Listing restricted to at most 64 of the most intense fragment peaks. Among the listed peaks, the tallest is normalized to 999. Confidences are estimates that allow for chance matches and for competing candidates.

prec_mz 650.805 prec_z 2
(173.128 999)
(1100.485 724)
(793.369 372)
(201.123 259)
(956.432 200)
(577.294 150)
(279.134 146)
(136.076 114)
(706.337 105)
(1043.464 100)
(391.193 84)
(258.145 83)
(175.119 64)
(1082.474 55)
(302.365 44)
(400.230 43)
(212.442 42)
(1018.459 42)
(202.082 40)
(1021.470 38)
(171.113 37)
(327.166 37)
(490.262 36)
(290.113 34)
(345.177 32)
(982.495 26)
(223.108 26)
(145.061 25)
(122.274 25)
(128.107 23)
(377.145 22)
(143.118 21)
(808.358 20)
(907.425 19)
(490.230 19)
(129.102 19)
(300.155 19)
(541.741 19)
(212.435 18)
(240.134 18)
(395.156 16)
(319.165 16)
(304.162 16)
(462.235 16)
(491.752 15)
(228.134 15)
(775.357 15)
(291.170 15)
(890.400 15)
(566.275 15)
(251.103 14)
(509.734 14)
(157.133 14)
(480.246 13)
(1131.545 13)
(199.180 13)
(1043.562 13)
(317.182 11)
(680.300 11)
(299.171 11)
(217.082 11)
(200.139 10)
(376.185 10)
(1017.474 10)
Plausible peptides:
- SIGSYSESVSER [50%]
- SLGSYSESVSER [50%]
Neutral mass: 1299.595 Da
Explained peaks (top candidate): {"136.076": "imm(Y)", "143.118": "IG-CO internal", "145.061": "GS internal", "171.113": "IG internal", "173.128": "a2", "175.119": "y1", "201.123": "b2", "217.082": "SE internal", "223.108": "SY-CO internal", "240.134": "b3-H2O", "251.103": "SY internal", "258.145": "b3", "304.162": "y2", "317.182": "a4", "327.166": "b4-H2O", "345.177": "b4", "391.193": "y3", "395.156": "GSYS internal", "490.230": "b5-H2O", "490.262": "y4", "541.741": "y10-H2O++", "577.294": "y5", "706.337": "y6", "775.357": "y7-H2O", "793.369": "y7", "956.432": "y8", "1043.464": "y9", "1082.474": "y10-H2O", "1100.485": "y10"}

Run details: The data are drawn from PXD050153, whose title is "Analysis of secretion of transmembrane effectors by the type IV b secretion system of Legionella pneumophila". Species: Legionella pneumophila. Sucrose gradient membrane fractionation into 12 fractions, optional 8 M urea extraction, SDS-PAGE, in-gel trypsin/chymotrypsin digestion; Easy-nLC 1200 reversed phase 57 or 87 min gradient, Q Exactive HF data-dependent HCD. enzyme=trypsin. Fragmented by HCD.